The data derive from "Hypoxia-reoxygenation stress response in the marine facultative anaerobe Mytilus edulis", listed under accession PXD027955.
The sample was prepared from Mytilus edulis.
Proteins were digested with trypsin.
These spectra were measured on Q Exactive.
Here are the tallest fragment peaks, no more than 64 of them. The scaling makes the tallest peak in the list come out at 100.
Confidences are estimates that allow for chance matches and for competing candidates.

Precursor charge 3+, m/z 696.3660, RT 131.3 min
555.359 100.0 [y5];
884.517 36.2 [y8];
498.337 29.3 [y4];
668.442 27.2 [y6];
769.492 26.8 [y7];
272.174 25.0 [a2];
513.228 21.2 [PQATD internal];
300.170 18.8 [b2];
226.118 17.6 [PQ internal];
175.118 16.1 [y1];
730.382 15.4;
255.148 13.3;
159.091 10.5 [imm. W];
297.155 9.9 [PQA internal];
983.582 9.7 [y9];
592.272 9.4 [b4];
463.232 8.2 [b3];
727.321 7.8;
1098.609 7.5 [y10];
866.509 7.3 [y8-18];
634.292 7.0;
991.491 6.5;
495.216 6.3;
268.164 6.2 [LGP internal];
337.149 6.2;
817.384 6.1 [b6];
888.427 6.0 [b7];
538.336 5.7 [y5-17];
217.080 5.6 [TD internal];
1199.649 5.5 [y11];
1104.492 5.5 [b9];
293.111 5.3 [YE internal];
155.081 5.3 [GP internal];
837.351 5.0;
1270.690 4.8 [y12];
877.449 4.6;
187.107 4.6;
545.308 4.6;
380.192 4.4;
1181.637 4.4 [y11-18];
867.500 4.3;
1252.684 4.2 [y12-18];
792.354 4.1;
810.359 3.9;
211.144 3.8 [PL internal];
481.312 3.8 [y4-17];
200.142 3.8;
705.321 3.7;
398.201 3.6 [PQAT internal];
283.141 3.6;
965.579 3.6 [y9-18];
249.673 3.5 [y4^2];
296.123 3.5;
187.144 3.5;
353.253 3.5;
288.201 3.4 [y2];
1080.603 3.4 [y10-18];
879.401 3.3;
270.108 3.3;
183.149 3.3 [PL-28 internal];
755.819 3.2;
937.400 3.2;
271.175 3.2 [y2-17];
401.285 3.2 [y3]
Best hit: WLYEPQATDVDTLGPLIR [0.99]
PTMs: none
Elemental formula: C96H147N23O29
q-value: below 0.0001
Organism: Mytilus edulis
Order taken from the database: W1-L2, P5-Q6